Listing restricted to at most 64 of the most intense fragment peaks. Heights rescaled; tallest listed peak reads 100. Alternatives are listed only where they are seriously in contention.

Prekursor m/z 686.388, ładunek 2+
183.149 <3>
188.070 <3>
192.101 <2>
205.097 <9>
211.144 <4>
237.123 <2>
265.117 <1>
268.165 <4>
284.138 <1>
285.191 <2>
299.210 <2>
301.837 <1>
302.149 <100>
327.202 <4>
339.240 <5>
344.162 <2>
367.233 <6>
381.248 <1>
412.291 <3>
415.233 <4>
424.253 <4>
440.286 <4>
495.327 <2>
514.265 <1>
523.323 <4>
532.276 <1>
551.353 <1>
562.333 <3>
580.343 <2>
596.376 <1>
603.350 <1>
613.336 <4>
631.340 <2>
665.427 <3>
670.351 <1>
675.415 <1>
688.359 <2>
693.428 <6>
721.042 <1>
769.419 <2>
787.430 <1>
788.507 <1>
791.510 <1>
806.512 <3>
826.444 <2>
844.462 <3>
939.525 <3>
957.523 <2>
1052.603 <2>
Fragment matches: 183.149 PL-CO internal; 205.097 y1; 211.144 PL internal; 237.123 a2; 265.117 b2; 268.165 PLG internal; 284.138 y2-H2O; 302.149 y2; 327.202 LGVG internal; 344.162 b3-H2O; 367.233 PLGV internal; 381.248 GIIP internal; 415.233 y3; 424.253 PLGVG internal; 514.265 b5-H2O; 523.323 PLGVGV internal; 532.276 b5; 603.350 a6; 613.336 b6-H2O; 631.340 b6; 670.351 b7-H2O; 688.359 b7; 769.419 b8-H2O; 787.430 b8; 826.444 b9-H2O; 844.462 b9; 939.525 b10-H2O; 957.523 b10; 1052.603 b11-H2O
Peptide matches:
* YTPLGVGVGIIPW (confidence 99%)
Molecular formula: C68H102N14O16
Monoisotopic mass: 1370.7598 Da
Species: Sordaria macrospora
Specificity: one end was not made by the enzyme
Residues the ladder does not order: Y1-T2, P3-G5

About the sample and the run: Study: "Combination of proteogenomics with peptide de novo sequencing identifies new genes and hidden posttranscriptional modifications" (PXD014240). The specimen is from Sordaria macrospora. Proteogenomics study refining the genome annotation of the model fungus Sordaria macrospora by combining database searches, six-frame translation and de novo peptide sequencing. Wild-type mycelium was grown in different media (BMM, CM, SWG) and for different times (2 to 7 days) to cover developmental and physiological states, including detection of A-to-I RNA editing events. Sample details: strain: R19027 (wild type); genotype: wild type; genome: PRJNA391581; material: mycelium; time: 7 days; medium: BMM liquid medium; method: trypsin digestion, pH 8. Protein cleavage by trypsin.